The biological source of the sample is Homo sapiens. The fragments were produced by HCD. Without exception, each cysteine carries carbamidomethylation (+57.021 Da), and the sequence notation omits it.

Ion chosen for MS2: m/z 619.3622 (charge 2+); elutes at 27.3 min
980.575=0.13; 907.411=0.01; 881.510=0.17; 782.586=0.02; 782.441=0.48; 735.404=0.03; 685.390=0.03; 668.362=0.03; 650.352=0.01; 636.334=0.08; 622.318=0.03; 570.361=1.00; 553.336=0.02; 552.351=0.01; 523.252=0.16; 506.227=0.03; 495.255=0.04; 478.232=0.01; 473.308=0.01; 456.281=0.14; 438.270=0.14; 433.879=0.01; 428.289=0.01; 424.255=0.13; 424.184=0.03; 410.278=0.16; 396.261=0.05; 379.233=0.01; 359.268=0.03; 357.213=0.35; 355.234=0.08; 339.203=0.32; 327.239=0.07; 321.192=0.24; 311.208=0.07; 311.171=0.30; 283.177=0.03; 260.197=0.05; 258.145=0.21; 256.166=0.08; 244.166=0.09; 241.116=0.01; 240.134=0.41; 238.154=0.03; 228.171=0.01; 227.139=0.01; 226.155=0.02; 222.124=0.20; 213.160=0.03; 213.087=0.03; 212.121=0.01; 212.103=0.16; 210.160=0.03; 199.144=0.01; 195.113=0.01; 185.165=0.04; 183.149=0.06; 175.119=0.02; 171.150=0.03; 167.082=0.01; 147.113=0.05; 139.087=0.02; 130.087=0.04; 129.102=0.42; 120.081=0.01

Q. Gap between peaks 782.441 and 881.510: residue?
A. The two peaks differ by 99.069; this matches valine (V), residue mass 99.068.

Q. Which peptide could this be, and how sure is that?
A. Q[Deamidated]KVVPDPNVIK (confidence 99%)

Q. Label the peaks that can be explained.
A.
y5: 570.36
y7: 782.44
y1-H2O: 129.10
b2-H2O: 240.13
b3: 357.21
b3-H2O: 339.20
PNV internal: 311.17
b2: 258.15
y8: 881.51
PDPNV internal: 523.25
PN internal: 212.10
b4: 456.28
b4-H2O: 438.27
PNVI internal: 424.26
y9: 980.58
PDPNVI internal: 636.33
KVV internal: 327.24
y2: 260.20
y1: 147.11
VI-CO internal: 185.17
y1-NH3: 130.09
PDPN internal: 424.18
b6: 668.36
VI internal: 213.16
VV-CO internal: 171.15
PD internal: 213.09
y3: 359.27
y6: 685.39
b5: 553.34
VV internal: 199.14
y4: 473.31
b2-NH3: 241.12
a4: 428.29
KV internal: 228.17
b6-H2O: 650.35

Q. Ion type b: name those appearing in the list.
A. b2, b3, b4, b5 and b6.

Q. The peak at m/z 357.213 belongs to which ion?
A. You are looking at b3 at m/z 357.213, which corresponds to the first 3 residues (QKV), charge 1+.